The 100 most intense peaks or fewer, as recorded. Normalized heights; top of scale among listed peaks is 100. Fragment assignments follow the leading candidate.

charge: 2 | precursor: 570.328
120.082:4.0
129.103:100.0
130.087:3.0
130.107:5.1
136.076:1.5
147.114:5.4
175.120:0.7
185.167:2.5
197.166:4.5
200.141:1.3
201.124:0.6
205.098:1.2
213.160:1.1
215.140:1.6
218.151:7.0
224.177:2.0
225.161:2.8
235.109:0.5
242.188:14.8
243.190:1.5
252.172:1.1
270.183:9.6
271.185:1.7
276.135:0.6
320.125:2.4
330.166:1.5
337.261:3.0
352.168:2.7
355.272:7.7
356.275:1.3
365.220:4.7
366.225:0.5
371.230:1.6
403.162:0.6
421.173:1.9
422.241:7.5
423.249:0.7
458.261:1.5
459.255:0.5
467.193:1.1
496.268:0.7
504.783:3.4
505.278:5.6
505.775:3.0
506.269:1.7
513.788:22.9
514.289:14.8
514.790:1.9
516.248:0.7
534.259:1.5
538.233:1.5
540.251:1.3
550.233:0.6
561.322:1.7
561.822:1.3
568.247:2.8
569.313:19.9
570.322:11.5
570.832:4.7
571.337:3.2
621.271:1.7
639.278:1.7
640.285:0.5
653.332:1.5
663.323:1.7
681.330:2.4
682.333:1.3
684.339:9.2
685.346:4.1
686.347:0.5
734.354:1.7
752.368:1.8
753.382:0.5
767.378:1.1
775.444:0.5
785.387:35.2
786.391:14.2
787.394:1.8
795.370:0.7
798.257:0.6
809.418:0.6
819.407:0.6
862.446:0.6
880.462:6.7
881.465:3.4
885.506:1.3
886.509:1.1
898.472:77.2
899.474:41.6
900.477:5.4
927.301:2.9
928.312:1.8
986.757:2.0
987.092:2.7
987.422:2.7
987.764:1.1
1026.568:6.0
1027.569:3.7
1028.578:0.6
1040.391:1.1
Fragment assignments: F immonium = 120.082 | y1-18 = 129.103 | y1-17 = 130.087 | y1-18 M+1 = 130.107 | y1 = 147.114 | y2-18 = 200.141 | y2-17 = 201.124 | internal-FG = 205.098 | internal-LT = 215.140 | y2 = 218.151 | b2-18 = 224.177 | b2-17 = 225.161 | b2 = 242.188 | b2 M+1 = 243.190 | internal-GFA = 276.135 | internal-DFG = 320.125 | internal-LTD = 330.166 | b3-18 = 337.261 | internal-FGF = 352.168 | b3 = 355.272 | b3 M+1 = 356.275 | y3 = 365.220 | y3 M+1 = 366.225 | internal-TDFG = 421.173 | y4 = 422.241 | y4 M+1 = 423.249 | internal-KLTD = 458.261 | internal-DFGF = 467.193 | y9-18^2+ = 504.783 | y9-17^2+ = 505.278 | y9-17^2+ M+1 = 505.775 | y9^2+ = 513.788 | y9^2+ M+1 = 514.289 | y9^2+ M+2 = 514.790 | parent-18^2+ = 561.322 | parent-18^2+ M+1 = 561.822 | y6 = 684.339 | y6 M+1 = 685.346 | y6 M+2 = 686.347 | y7-18 = 767.378 | b7 = 775.444 | y7 = 785.387 | y7 M+1 = 786.391 | y7 M+2 = 787.394 | y8-18 = 880.462 | y8-18 M+1 = 881.465 | y8 = 898.472 | y8 M+1 = 899.474 | y8 M+2 = 900.477 | y9 = 1026.568 | y9 M+1 = 1027.569 | y9 M+2 = 1028.578
Top candidate: LKLTDFGFAK [favoured, 65%]; else IKLTDFGFAK [outside chance, 30%]
Mass alone cannot separate the I and L versions.
Neutral mass: 1138.641 Da

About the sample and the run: Taxonomy: Homo sapiens. Fragmentation: HCD.